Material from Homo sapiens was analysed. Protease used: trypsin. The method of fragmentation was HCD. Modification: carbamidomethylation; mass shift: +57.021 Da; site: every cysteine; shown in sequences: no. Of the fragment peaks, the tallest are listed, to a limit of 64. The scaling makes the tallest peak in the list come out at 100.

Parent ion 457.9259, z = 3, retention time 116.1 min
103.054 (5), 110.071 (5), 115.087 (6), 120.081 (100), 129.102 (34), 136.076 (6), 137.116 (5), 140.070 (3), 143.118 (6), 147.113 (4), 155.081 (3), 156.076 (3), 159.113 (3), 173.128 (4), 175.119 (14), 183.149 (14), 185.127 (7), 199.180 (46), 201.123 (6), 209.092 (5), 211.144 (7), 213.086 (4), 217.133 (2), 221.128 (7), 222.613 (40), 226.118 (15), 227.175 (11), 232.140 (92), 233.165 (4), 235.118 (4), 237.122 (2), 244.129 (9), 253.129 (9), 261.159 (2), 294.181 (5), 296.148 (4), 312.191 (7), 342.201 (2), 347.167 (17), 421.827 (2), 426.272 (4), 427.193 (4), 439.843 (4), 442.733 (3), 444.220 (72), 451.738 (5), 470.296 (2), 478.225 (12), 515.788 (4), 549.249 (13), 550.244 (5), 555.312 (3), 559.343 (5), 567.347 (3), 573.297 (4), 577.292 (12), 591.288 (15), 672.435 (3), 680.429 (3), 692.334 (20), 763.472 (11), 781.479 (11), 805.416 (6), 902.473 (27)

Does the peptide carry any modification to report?
No reportable modification.

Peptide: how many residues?
12 residues.

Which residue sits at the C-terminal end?
That is arginine (R).

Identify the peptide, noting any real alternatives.
1. LLDKPITFPDGR, probability 0.99

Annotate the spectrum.
175.119	y1 +R
232.140	y2 +G
347.167	y3 +D
444.220	y4 +P
222.613	y4++
591.288	y5 +F
296.148	y5++
692.334	y6 +T
805.416	y7 +I
902.473	y8 +P
451.738	y8++
515.788	y9++ +K
573.297	y10++ +D
227.175	b2 +LL
342.201	b3 +D
470.296	b4 +K
567.347	b5 +P
680.429	b6 +I
781.479	b7 +T
427.193	y4-NH3
442.733	y8-H2O++
763.472	b7-H2O
199.180	a2
183.149	int. PI-CO
211.144	int. PI
213.086	int. PD
244.129	int. DK
294.181	int. PIT-H2O
312.191	int. PIT
120.081	F immonium

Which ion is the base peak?
m/z 120.081 is labelled F immonium, which refers to the immonium ion of phenylalanine.

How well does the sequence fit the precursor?
Since the calculated m/z is 457.9259, the error works out to +0.1 ppm.

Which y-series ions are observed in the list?
y1, y2, y3, y4, y5, y6, y7, y8, y9 and y10.

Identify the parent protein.
Cytochrome P450 4Z1 (CYP4Z1, Q86W10), residues 385 to 396.